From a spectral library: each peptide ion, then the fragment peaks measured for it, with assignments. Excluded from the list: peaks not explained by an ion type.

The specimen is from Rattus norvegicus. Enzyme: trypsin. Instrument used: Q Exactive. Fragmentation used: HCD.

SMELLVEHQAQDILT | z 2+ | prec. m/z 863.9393
191.084  34.6 = a2
199.180  16.4 = int(LL-CO)
200.102  13.1 = int(QA)
201.123  25.1 = int(VE-CO)
215.139  21.9 = y2-H2O
216.098  15.9 = int(QD-CO)
219.079  41.1 = b2
227.175  12.2 = int(LL)
229.117  15.2 = int(VE)
233.149  23.1 = y2
243.133  11.4 = int(EL)
244.092  17.4 = int(QD)
348.122  63.5 = b3
443.191  14.3 = b4-H2O
461.205  42.2 = b4
556.282  14.8 = b5-H2O
574.289  22.0 = b5
691.324  11.0 = b12 2+
921.443  52.9 = b8-H2O
939.466  21.9 = b8
1067.520  23.2 = b9
1138.552  32.2 = b10
1266.615  16.0 = b11
1381.641  100.0 = b12
1494.720  22.4 = b13
1495.723  25.8 = b13 M+1
Estimated confidence: 0.99

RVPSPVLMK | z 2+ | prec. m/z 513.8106
147.112  91.4 = y1
256.175  5.0 = b2
269.160  7.4 = b5 2+
278.152  41.6 = y2
294.180  49.9 = y5 2+
375.237  5.4 = b7 2+
391.237  14.4 = y3
422.251  8.1 = b4-H2O
440.260  26.1 = b4
587.351  5.2 = y5
636.380  100.0 = b6
749.468  83.5 = b7
852.511  30.3 = y8-H2O
880.502  26.8 = b8
Estimated confidence: 0.99